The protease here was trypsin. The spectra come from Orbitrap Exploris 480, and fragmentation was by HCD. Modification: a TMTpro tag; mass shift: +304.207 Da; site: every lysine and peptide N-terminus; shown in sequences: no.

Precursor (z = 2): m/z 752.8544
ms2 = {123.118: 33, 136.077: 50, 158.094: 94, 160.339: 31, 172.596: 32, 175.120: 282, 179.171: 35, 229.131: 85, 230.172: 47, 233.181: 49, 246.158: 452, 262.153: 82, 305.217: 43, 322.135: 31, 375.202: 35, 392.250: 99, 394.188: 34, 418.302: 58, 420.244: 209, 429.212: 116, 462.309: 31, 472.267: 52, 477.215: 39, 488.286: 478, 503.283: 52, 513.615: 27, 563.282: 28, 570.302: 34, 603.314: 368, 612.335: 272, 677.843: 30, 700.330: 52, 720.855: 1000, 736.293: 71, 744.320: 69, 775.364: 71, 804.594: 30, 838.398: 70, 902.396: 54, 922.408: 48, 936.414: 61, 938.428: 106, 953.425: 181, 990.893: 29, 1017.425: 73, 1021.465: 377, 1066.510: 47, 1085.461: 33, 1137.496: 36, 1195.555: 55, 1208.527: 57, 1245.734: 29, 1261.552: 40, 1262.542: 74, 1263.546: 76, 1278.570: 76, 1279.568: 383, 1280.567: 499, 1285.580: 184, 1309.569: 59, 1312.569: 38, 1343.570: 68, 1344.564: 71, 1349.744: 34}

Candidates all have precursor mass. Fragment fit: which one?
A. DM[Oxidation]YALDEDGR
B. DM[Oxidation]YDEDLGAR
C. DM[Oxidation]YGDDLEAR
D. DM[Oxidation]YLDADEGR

C, peptide DM[Oxidation]YGDDLEAR.

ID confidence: 99%
What each peak is:
  136.077 Y immonium
  158.094 y1-NH3
  175.120 y1
  229.131 y2-NH3
  246.158 y2
  305.217 cleaved tag
  375.202 y3
  392.250 a1
  420.244 b1
  488.286 y4
  503.283 b2-CH4SO
  603.314 y5
  700.330 y6-H2O
  720.855 precursor-CH4SO(2+)
  775.364 y7
  838.398 b5-CH4SO
  902.396 b5
  938.428 y8
  953.425 b6-CH4SO
  1017.425 b6
  1021.465 y9-CH4SO
  1066.510 b7-CH4SO
  1085.461 y9
  1195.555 b8-CH4SO
  1312.569 b9-H2O